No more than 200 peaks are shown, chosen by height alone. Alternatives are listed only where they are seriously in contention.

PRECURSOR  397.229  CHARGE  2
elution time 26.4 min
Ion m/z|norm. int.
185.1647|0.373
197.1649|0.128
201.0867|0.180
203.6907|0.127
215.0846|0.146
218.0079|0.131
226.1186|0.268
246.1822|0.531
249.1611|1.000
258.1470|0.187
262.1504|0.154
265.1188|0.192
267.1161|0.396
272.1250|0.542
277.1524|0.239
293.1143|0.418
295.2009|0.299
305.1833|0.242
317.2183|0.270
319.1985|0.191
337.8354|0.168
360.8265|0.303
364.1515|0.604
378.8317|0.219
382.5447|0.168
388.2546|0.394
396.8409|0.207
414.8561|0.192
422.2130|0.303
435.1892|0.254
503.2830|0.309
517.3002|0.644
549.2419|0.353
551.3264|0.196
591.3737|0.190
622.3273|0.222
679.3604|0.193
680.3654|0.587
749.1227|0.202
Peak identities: y2 +VK = 246.1822, y3 +A = 317.2183, y4 +A = 388.2546, y5 +E = 517.3002, y6 +Y = 680.3654, b2 +LY = 277.1524, a2 = 249.1611, internal EAA = 272.1250, internal YEA = 364.1515, internal YEAA = 435.1892
Possible peptides:
* LYEAAVK, confident
Modifications: none; Bond coverage: 5 of 6; Protein: N-alpha-acetyltransferase 25, NatB auxiliary subunit (NAA25, Q14CX7); Measured neutral mass: 792.443 Da; Residues the ladder does not order: V6-K7

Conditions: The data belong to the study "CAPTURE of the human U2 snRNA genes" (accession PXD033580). Species sampled: Homo sapiens. Sample details: strain: HEK293 stably expressing dCas9BAP and BirA; material: crosslinked chromatin; treatment: no guide (dCas9 alone); extract: streptavidin pull-down of biotinylated dCas9 (CAPTURE). Digestion was done with trypsin. Instrument = Q Exactive; fragmentation = HCD.